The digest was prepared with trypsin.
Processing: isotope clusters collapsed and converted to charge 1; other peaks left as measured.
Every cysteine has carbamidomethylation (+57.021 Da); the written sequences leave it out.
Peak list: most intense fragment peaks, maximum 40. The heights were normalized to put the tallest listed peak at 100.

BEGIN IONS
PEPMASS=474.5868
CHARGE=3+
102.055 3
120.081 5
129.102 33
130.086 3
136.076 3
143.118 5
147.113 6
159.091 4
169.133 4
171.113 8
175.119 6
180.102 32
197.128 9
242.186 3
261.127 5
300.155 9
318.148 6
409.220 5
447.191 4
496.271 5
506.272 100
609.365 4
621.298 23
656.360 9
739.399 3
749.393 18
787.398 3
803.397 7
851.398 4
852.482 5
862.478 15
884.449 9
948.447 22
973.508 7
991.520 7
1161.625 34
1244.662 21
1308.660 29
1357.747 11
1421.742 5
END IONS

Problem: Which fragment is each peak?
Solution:
175.119 y1 +R
409.220 y3 +SF
506.272 y4 +P
621.298 y5 +D
749.393 y6 +K
862.478 y7 +L
991.520 y8 +E
1161.625 y10 +GL
1308.660 y11 +M[+15.9949]
261.127 b2 +LM[+15.9949]
318.148 b3 +G
973.508 y8-H2O
1244.662 y11-CH4SO
197.128 b2-CH4SO
852.482 b8-CH4SO
1421.742 precursor
143.118 internal GL-CO
171.113 internal GL
242.186 internal LK
300.155 internal GLE
447.191 internal M[+15.9949]GLE
102.055 immonium E
120.081 immonium F

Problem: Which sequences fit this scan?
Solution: LM[+15.9949]GLELKDPSFR
Chance of being right: 99%